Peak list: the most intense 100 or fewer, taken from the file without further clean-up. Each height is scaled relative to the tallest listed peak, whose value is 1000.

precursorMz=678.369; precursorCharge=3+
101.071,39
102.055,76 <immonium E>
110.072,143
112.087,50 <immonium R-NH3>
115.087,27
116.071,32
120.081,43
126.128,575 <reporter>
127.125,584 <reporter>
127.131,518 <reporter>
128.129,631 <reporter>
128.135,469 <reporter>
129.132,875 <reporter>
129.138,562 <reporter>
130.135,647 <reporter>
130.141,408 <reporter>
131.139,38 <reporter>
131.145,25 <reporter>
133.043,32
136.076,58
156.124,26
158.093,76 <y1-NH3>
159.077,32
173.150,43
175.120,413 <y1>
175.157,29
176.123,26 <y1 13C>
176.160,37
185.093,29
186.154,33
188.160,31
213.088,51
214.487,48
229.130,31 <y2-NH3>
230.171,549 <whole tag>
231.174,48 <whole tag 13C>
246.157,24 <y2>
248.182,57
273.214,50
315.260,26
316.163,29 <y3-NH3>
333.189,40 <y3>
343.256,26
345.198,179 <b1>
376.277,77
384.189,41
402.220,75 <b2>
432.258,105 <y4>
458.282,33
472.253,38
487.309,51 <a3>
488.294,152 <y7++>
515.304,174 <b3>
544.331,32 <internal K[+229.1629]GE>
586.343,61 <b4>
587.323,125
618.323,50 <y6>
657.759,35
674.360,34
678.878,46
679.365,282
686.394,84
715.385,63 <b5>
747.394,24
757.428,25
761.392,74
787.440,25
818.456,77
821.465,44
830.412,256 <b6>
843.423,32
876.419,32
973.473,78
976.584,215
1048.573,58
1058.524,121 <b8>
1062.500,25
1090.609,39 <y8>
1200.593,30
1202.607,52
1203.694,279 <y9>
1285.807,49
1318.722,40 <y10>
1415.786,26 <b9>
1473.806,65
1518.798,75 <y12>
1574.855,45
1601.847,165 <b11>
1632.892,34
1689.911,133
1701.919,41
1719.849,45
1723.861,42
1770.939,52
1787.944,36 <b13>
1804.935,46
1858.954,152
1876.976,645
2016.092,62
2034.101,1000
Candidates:
#1 [+229.1629]-DGLAEDIDK[+229.1629]GEVSAR	confident, 99%
PTMs: a TMT 6/10/11-plex tag on the N-terminus and a TMT 6/10/11-plex tag on K9; Monoisotopic mass: 2032.0842 Da; Explained intensity: 64%; Bond coverage: 13 of 14; Observed mass: 2032.085 Da

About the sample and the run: The biological source of the sample is Homo sapiens. Experimental condition: strain: iPSC line with NKX2-1 GFP and SFTPC tdTomato reporters; material: iPSC-derived alveolar epithelial type 2 cells; genotype: doxycycline-inducible KRAS G12D in AAVS1; extract: whole proteome; tmt mix: doxycycline vs vehicle. Digestion was done with trypsin. Instrument: Q Exactive HF-X. Fragment m/z values are singly charged equivalents where a charge could be assigned, and as recorded otherwise.